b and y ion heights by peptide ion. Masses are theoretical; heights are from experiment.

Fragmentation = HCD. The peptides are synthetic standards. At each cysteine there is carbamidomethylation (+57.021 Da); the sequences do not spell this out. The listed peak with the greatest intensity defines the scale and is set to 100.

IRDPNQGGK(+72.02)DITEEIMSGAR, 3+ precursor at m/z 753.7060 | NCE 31
175.119:28 [y1];
246.156:4 [y2];
261.129:2 [y5^2];
270.192:18 [b2];
298.661:2 [b5^2];
303.178:17 [y3];
317.671:1 [y6^2];
362.690:1 [b6^2];
382.192:4 [y7^2];
385.219:19 [b3];
390.210:41 [y4];
419.712:1 [b8^2];
446.713:2 [y8^2];
482.272:5 [b4];
497.237:3 [y9^2];
519.770:3 [b9^2];
521.250:72 [y5];
577.283:44 [b10^2];
596.315:21 [b5];
633.826:9 [b11^2];
634.334:49 [y6];
684.349:12 [b12^2];
711.351:3 [y12^2];
724.374:34 [b6];
739.861:3 [y13^2];
748.871:6 [b13^2];
763.377:61 [y7];
768.372:1 [y14^2];
781.395:12 [b7];
813.392:10 [b14^2];
838.417:25 [b8];
869.934:3 [b15^2];
889.423:1 [y16^2];
892.419:51 [y8];
935.454:1 [b16^2];
993.467:100 [y9];
995.463:8 [y18^2];
1007.481:1 [b18^2];
1038.533:14 [b9];
1073.513:1 [y19^2];
1106.551:13 [y10];
1153.560:47 [b10];
1221.578:25 [y11];
1266.644:13 [b11];
1367.691:1 [b12];
1421.694:1 [y12];
1478.716:2 [y13];
1496.734:1 [b13];
1535.737:2 [y14];
1625.777:4 [b14];
1738.861:1 [b15]

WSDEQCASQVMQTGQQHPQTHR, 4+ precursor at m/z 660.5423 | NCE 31
175.119:30 [y1];
259.137:1 [y6^3];
274.119:6 [b2];
312.178:8 [y2];
319.672:4 [y5^2];
388.202:7 [y6^2];
389.146:6 [b3];
413.226:13 [y3];
452.231:2 [y7^2];
483.565:5 [y12^3];
516.260:2 [y8^2];
518.188:9 [b4];
541.284:2 [y4];
544.771:34 [y9^2];
559.274:1 [y14^3];
588.285:1 [y15^3];
595.295:69 [y10^2];
638.337:92 [y5];
646.247:12 [b5];
659.324:24 [y11^2];
724.844:100 [y12^2];
774.378:33 [y13^2];
775.396:32 [y6];
806.277:9 [b6];
838.408:6 [y14^2];
877.315:14 [b7];
881.924:15 [y15^2];
903.454:11 [y7];
964.346:6 [b8];
997.458:2 [y17^2];
1001.413:1 [b17^2];
1061.487:1 [y18^2];
1088.534:10 [y9];
1092.405:11 [b9];
1164.492:1 [b20^2];
1189.582:6 [y10];
1191.474:3 [b10];
1317.641:1 [y11]

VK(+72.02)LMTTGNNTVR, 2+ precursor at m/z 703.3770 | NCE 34
175.119:13 [y1];
274.187:3 [y2];
300.192:62 [b2];
375.235:2 [y3];
413.276:23 [b3];
489.278:1 [y4];
544.316:2 [b4];
603.321:3 [y5];
660.342:15 [y6];
761.390:22 [y7];
862.438:46 [y8];
993.478:63 [y9];
1106.562:100 [y10];
1306.678:2 [y11]

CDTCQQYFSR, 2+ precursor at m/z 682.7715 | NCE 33
175.119:98 [y1];
262.151:42 [y2];
276.065:64 [b2];
377.113:36 [b3];
409.219:100 [y3];
572.283:60 [y4];
700.341:37 [y5];
828.400:41 [y6];
988.431:21 [y7];
1089.478:29 [y8]

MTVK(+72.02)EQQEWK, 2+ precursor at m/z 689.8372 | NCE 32
147.113:62 [y1];
233.095:63 [b2];
331.165:10 [b5^2];
332.164:7 [b3];
333.192:48 [y2];
395.194:14 [b6^2];
462.235:13 [y3];
524.259:35 [y7^2];
532.280:4 [b4];
573.793:15 [y8^2];
590.293:37 [y4];
624.317:11 [y9^2];
661.323:10 [b5];
718.352:45 [y5];
847.394:95 [y6];
917.440:1 [b7];
1046.482:4 [b8];
1047.510:100 [y7];
1146.579:62 [y8];
1232.562:3 [b9];
1247.627:17 [y9]

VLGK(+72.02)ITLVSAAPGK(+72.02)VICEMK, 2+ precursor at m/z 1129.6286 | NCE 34
147.113:15 [y1];
213.160:54 [b2];
270.181:12 [b3];
278.153:26 [y2];
407.196:12 [y3];
470.297:100 [b4];
583.381:26 [b5];
684.429:33 [b6];
797.513:24 [b7];
1036.517:15 [y8]

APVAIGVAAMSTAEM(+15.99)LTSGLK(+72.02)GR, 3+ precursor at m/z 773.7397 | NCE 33
169.097:17 [b2];
175.119:58 [y1];
232.140:50 [y2];
268.166:33 [b3];
339.203:45 [b4];
432.257:20 [y3];
452.287:19 [b5];
509.308:8 [b6];
545.341:10 [y4];
602.362:53 [y5];
608.377:14 [b7];
679.414:22 [b8];
689.394:84 [y6];
750.451:31 [b9];
785.384:4 [y14^2];
790.442:100 [y7];
881.491:11 [b10];
903.526:40 [y8];
1050.561:12 [y9];
1179.604:9 [y10]

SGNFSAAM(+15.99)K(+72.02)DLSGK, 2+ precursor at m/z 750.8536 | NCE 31
145.061:21 [b2];
147.113:100 [y1];
204.134:33 [y2];
259.104:37 [b3];
291.166:34 [y3];
404.250:22 [y4];
406.172:45 [b4];
433.718:3 [y7^2];
469.237:13 [y8^2];
519.277:22 [y5];
548.271:43 [y10^2];
564.241:2 [b6];
719.393:25 [y6];
782.314:8 [b8];
866.429:27 [y7];
937.466:37 [y8];
982.430:3 [b9];
1008.503:11 [y9];
1095.535:31 [y10];
1242.604:12 [y11];
1356.646:4 [y12]

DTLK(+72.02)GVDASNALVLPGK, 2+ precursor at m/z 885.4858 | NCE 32
147.113:25 [y1];
204.134:17 [y2];
217.082:29 [b2];
301.187:100 [y3];
330.166:48 [b3];
414.271:54 [y4];
480.238:1 [b9^2];
513.340:12 [y5];
530.282:15 [b4];
537.259:5 [b10^2];
587.304:6 [b5];
626.424:3 [y6];
686.372:2 [b6];
697.461:2 [y7];
720.906:1 [y14^2];
777.448:1 [y15^2];
811.504:4 [y8];
872.436:2 [b8];
898.536:5 [y9];
959.468:4 [b9];
969.573:7 [y10];
1073.511:3 [b10];
1084.600:16 [y11];
1144.548:4 [b11];
1240.690:22 [y13];
1257.632:3 [b12];
1654.937:1 [y16]

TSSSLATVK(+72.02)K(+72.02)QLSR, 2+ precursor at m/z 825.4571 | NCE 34
175.119:100 [y1];
189.087:11 [b2];
262.151:16 [y2];
375.235:9 [y3];
503.294:17 [y4];
648.320:13 [b7];
703.410:37 [y5];
903.526:63 [y6];
1002.594:39 [y7];
1103.642:91 [y8];
1174.679:87 [y9];
1275.679:20 [b11];
1287.763:14 [y10];
1374.795:8 [y11]

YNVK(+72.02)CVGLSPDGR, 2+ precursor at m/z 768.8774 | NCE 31
175.119:41 [y1];
232.140:73 [y2];
278.114:95 [b2];
347.167:12 [y3];
377.182:22 [b3];
444.220:31 [y4];
531.252:49 [y5];
547.271:15 [b9^2];
577.298:10 [b4];
580.790:14 [y10^2];
644.336:27 [y6];
681.822:7 [b12^2];
701.358:83 [y7];
800.426:23 [y8];
1093.535:100 [b9];
1190.587:1 [b10]

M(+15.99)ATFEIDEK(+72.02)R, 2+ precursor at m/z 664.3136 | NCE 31
175.119:100 [y1];
219.080:27 [b2];
320.127:6 [b3];
375.235:14 [y2];
467.196:3 [b4];
504.278:7 [y3];
555.277:1 [y8^2];
596.238:1 [b5];
619.305:25 [y4];
732.389:10 [y5];
861.431:21 [y6];
1008.500:28 [y7];
1109.547:12 [y8];
1180.584:1 [y9]

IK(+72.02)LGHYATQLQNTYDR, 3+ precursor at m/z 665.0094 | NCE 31
175.119:100 [y1];
277.632:3 [y4^2];
290.146:9 [y2];
311.190:10 [b5^2];
314.207:31 [b2];
392.721:12 [b6^2];
398.683:3 [y6^2];
427.292:5 [b3];
428.240:5 [b7^2];
453.209:30 [y3];
542.793:18 [b9^2];
554.257:24 [y4];
599.335:5 [b10^2];
621.372:9 [b5];
668.300:84 [y5];
755.358:4 [y12^2];
796.358:60 [y6];
855.472:5 [b7];
909.442:61 [y7];
940.469:16 [y15^2];
1037.501:4 [y8];
1084.579:7 [b9];
1138.549:4 [y9];
1197.663:2 [b10];
1209.586:16 [y10];
1372.649:8 [y11];
1566.729:6 [y13]

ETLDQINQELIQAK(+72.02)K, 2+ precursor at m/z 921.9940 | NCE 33
147.113:29 [y1];
231.098:20 [b2];
344.182:7 [b3];
347.229:56 [y2];
418.266:57 [y3];
459.209:11 [b4];
546.325:65 [y4];
587.267:19 [b5];
659.409:41 [y5];
700.351:6 [b6];
772.493:28 [y6];
814.394:4 [b7];
901.535:31 [y7];
942.453:3 [b8];
1029.594:23 [y8];
1071.495:3 [b9];
1143.637:100 [y9];
1256.721:42 [y10];
1384.779:11 [y11];
1499.806:19 [y12];
1612.891:4 [y13]